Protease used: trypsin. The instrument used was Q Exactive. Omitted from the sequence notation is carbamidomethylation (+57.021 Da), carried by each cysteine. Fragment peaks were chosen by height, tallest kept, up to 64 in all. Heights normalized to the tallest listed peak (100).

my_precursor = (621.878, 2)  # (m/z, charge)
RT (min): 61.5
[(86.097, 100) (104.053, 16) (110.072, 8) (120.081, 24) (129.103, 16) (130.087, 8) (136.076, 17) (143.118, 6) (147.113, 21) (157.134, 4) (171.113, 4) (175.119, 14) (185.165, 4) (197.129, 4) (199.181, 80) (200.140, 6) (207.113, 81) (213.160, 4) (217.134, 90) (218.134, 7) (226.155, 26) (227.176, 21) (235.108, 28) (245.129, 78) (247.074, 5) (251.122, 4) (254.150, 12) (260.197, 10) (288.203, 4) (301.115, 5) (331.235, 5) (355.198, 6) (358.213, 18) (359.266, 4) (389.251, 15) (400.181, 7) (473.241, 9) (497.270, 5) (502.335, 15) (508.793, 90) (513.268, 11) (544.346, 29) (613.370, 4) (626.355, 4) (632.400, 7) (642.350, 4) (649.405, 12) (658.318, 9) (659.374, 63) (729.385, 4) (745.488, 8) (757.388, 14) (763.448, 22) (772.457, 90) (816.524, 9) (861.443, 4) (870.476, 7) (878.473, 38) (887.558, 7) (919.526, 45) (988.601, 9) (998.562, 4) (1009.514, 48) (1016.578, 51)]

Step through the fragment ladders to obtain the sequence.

Precursor m/z 621.878 at 2+ works out to 1241.741 Da neutral mass.

From a start of water plus a proton (19.018), the y ions read from the C-terminal end:
y1 147.113: +128.095 = K
y2 260.197: +113.084 = L/I
y3 359.266: +99.069 = V
y5 544.346: +185.080 = possibly A + N, or G + Q (order not shown)
y6 659.374: +115.028 = D
y7 772.457: +113.083 = L/I
y8 919.526: +147.069 = F
y9 1016.578: +97.052 = P
From the last y ion to the whole peptide (MH+): 226.17 = a mass that would fit L/I + L/I

The steps fix (226.17 Da)PFLD(185.080 Da)VLK, where a mass stands for residues that they leave open. Leu and Ile weigh the same, so both are written L.

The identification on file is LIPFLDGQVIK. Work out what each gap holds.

LI weighs 226.168, for the gap of 226.17.
GQ weighs 185.080, for the gap of 185.080.
Whole peptide: calculated 1241.738 Da, measured 1241.741.

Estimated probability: 0.99
Ion assignments:
  86.10 L/I immonium
  120.08 F immonium
  129.10 y1-H2O
  130.09 y1-NH3
  147.11 y1
  185.17 internal VI-CO
  199.18 a2
  213.16 internal VI
  217.13 internal PF-CO
  218.13 internal PF-CO 13C
  227.18 b2
  245.13 internal PF
  260.20 y2
  301.12 internal DGQ
  358.21 internal IPF
  359.27 y3
  400.18 internal DGQV
  473.24 internal PFLD
  508.79 y9(2+)
  544.35 y5
  613.37 precursor-NH3(2+)
  642.35 y6-NH3
  658.32 internal PFLDGQ
  659.37 y6
  772.46 y7
  919.53 y8
  998.56 y9-H2O
  1016.58 y9
Likely co-fragmented peptide: SFMDNFITIR [z=2] - y1 175.12, b2 235.11, y2 288.20, y3 389.25, y4 502.34, y5 649.41, y6 763.45, y7 878.47, y8 1009.51